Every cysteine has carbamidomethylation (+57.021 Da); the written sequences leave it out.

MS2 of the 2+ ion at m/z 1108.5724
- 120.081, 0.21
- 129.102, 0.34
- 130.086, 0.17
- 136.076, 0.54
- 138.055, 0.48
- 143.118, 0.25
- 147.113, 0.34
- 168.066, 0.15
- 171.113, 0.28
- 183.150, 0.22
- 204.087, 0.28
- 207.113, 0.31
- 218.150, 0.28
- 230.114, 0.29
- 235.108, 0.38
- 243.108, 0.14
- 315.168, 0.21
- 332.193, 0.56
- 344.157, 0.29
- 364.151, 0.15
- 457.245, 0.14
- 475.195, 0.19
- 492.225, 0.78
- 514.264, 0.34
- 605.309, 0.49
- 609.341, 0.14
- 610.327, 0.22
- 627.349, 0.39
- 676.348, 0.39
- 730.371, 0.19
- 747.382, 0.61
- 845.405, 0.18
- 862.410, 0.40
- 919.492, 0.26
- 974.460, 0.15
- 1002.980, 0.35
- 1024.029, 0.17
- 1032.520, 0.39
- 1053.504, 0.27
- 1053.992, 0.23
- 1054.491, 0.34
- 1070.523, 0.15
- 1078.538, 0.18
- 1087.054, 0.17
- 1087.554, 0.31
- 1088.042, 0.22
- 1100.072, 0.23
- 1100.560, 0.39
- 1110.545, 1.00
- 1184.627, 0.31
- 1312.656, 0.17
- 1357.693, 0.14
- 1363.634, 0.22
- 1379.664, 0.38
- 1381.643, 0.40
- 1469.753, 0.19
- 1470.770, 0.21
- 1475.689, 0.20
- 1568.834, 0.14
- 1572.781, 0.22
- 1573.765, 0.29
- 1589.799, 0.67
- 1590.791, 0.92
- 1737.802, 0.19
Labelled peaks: {"y15 13C": 1590.791, "y4": 492.225, "y15": 1589.799, "y7": 747.382, "y3": 332.193, "y5": 605.309, "y8": 862.410, "y6": 676.348, "b6": 627.349, "y10": 1032.520, "y13": 1379.664, "b5": 514.264, "y1": 147.113, "y1-H2O": 129.102, "b11": 1184.627, "internal TQN": 344.157, "internal TQ": 230.114, "b2": 171.113, "y2": 218.150, "a2": 143.118, "b6-NH3": 610.327, "y15-NH3": 1572.781, "y3-NH3": 315.168, "y4-NH3": 475.195, "b14": 1469.753, "y1-NH3": 130.086, "internal QN": 243.108, "b6-H2O": 609.341}
Assignment: AVTQNLPLPLDGIDAALCNAK with a sodium ion in place of a proton (+21.982 Da); the site is not settled
P(correct): 90%
Precursor neutral mass: 2215.130 Da

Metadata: The origin of the sample is Dicentrarchus labrax. Recorded for this sample: material: blood serum. Digestion protease: trypsin. MS instrument: Orbitrap Exploris 480.